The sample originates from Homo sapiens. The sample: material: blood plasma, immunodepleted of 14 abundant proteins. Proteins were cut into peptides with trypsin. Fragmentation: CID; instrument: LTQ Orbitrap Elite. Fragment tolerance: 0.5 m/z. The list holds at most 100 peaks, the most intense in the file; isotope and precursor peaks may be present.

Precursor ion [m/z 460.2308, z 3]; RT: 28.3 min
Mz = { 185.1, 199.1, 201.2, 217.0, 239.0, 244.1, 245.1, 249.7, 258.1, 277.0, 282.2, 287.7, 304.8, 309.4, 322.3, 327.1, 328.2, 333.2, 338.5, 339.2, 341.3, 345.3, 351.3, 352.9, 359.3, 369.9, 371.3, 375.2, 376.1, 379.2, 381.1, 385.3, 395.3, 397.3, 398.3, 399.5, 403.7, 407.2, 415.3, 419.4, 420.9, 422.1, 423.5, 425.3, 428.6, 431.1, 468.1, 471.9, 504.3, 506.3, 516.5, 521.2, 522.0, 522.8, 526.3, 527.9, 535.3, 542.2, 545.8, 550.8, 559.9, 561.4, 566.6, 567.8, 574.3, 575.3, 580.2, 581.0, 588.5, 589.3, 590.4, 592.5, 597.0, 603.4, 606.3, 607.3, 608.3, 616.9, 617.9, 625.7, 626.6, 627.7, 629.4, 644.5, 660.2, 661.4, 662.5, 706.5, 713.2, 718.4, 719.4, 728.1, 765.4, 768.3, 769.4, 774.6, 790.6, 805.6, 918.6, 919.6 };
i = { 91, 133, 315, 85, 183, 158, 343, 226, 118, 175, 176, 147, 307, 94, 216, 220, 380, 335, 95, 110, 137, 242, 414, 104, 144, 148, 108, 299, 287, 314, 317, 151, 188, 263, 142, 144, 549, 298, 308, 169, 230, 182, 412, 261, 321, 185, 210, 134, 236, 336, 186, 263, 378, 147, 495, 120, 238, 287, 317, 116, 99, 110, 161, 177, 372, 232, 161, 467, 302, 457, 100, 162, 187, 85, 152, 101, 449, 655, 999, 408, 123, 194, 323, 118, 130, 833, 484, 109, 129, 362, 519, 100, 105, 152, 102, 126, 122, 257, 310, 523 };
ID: (fo)-RPC(cam)FESLKADK, very likely, 85%; else anything else, long shot, 15%
Modified residues: formylation on the N-terminus and carbamidomethylation on C3; Molecular formula: C59H95N17O19S; Calculated monoisotopic mass: 1377.6711 Da; Precursor error: -0.4 ppm; Intensity explained: 17%; Bond coverage: 7 of 10; Protein match: Afamin (AFM, P43652); Location: 507-517; Taxon: Homo sapiens; Order taken from the database: C3-F4, L7-K8, A9-D10
Fragment assignments:
y6: 661.4
b10^2: 616.9
b6^2: 403.7
b4: 589.3
y5: 574.3
b5: 718.4
y3: 333.2
b2: 282.2
y5^2: 287.7
b4 13C: 590.4
b1: 185.1